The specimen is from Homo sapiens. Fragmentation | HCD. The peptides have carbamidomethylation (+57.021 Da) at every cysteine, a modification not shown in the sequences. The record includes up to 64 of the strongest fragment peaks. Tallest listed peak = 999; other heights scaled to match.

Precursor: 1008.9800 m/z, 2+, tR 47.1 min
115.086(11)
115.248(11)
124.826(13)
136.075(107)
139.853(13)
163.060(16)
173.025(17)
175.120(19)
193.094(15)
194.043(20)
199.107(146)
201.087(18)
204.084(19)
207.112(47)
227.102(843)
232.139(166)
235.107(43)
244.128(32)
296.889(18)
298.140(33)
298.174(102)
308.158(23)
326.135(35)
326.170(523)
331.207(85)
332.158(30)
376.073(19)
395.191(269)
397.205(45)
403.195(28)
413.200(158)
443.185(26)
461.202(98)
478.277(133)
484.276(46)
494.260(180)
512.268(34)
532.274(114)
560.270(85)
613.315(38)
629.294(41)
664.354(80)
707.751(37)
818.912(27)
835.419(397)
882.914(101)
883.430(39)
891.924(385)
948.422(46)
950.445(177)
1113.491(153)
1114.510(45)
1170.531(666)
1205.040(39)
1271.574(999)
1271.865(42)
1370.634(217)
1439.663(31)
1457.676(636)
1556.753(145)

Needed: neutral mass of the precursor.
2015.945 Da; that is (m/z − 1.00728) times 2.

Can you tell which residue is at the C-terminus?
R, that is, arginine.

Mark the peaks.
175.120 y1; 232.139 y2; 331.207 y3; 478.277 y4; 664.354 y5; 835.419 y7; 950.445 y8; 1170.531 y10; 1271.574 y11; 1370.634 y12; 1457.676 y13; 1556.753 y14; 891.924 y16++; 235.107 b2; 332.158 b3; 461.202 b4; 560.270 b5; 1439.663 y13-H2O; 882.914 y16-H2O++; 443.185 b4-H2O; 629.294 b6-H2O; 207.112 a2; 532.274 a5; 199.107 internal PE-CO; 227.102 internal PE; 298.140 internal APE; 308.158 internal PEV-H2O; 326.170 internal PEV; 397.205 internal APEV; 413.200 internal PEVS; 512.268 internal PEVSV; 613.315 internal PEVSVT; 136.075 immonium Y

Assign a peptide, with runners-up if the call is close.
{"YAPEVSVTGYDGNWFVGR": "90%"}

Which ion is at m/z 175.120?
What appears at m/z 175.120 is y1, namely the last residue (R), charge 1+.